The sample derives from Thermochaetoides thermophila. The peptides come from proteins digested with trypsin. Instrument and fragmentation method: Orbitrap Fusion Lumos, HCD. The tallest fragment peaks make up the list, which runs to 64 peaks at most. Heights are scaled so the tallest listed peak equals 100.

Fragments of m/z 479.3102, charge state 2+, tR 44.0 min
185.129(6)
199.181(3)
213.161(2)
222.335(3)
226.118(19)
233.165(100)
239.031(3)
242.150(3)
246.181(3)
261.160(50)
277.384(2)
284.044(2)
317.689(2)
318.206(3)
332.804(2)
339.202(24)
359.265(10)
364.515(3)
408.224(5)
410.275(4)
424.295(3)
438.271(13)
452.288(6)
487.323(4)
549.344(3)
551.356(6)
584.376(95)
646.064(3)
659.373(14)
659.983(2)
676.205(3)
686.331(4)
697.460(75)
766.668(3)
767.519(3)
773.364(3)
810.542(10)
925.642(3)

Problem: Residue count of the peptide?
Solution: Residues: 8.

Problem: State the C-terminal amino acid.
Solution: K, lysine.

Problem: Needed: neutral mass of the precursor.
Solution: A neutral mass of 956.606 Da follows from (m/z − 1.00728) × 2.

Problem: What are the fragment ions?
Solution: 233.165 = a2; 261.160 = b2; 487.323 = y4; 551.356 = PLLLN internal; 584.376 = b5; 697.460 = b6; 810.542 = y7

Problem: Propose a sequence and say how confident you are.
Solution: FLPLLLNK
Confidence: 95%

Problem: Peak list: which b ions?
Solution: b2, b5 and b6.

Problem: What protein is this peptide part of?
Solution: Putative maltose fermentation regulatory protein (CTHT_0068480, G0SH29, Chaetomium thermophilum), residues 454 to 461.

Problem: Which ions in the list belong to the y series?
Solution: y4 and y7.